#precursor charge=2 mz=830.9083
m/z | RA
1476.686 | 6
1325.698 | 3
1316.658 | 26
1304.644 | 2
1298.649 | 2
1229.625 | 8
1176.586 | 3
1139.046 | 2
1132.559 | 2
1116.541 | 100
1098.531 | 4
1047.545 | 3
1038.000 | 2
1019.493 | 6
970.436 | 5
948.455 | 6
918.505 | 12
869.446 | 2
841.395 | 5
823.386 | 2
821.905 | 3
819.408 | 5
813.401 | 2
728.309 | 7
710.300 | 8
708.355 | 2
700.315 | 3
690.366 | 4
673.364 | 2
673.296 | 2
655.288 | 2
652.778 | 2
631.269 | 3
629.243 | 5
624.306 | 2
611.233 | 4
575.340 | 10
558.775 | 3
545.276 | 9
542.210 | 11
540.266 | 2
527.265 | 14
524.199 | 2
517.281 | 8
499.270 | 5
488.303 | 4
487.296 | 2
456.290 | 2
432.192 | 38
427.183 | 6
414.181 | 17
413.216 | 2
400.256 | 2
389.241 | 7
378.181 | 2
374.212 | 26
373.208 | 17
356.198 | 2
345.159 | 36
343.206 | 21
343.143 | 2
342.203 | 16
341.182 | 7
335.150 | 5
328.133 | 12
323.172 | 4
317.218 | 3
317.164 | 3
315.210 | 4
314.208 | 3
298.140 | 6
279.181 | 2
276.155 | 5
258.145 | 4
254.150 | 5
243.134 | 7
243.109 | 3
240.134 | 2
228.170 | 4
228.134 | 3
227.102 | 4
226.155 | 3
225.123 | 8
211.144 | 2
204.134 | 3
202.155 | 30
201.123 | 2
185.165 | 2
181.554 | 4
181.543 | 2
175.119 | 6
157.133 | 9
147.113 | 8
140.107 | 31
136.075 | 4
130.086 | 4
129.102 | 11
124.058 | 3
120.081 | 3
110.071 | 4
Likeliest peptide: K[Propionyl]C[Carbamidomethyl]SLPAEEDSVLEK
Confidence: high, 90%
Could also be: none
Chemical formula: C70H117N17O27S
Theoretical neutral mass: 1659.8026 Da
Error: -0.3 ppm
Intensity explained: 58%
Protein: Microtubule-associated protein 4 (MAP4, P27816)
Location: 634-647
Species: Homo sapiens
Order not shown by the fragments: none
Peak assignments: y1-H2O 129.102, y1-NH3 130.086, y1 147.113, a1 157.133, int(SL) 201.123, int(LP) 211.144, int(LE-H2O) 225.123, int(LE) 243.134, y2-H2O 258.145, y2 276.155, int(PAE) 298.140, a2 317.164, b2-NH3 328.133, int(VLE) 342.203, b2 345.159, y3 389.241, b3-H2O 414.181, int(PAEE) 427.183, b3 432.192, y4 488.303, a4 517.281, b4-H2O 527.265, int(PAEED) 542.210, b4 545.276, y10 2+ 558.775, y5 575.340, int(PAEEDS) 629.243, y6 690.366, y7 819.408, precursor-H2O 2+ 821.905, y8 948.455, y9 1019.493, y10-H2O 1098.531, y10 1116.541, y11 1229.625, y12-H2O 1298.649, y12 1316.658, y13 1476.686

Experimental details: The study's record names Escherichia coli and Homo sapiens. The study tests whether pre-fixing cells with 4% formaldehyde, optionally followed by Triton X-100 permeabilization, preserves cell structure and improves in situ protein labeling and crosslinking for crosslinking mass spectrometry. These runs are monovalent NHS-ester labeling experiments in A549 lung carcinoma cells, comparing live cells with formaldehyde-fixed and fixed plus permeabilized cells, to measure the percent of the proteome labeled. Experimental condition: strain: A549; material: cells; treatment: no fixation; dose: 1 mM labeling reagent; time: 30 min labeling; medium: Ham's F-12K with 10% FBS. The enzyme used for digestion was trypsin. Instrument: Orbitrap Eclipse; fragmentation: HCD.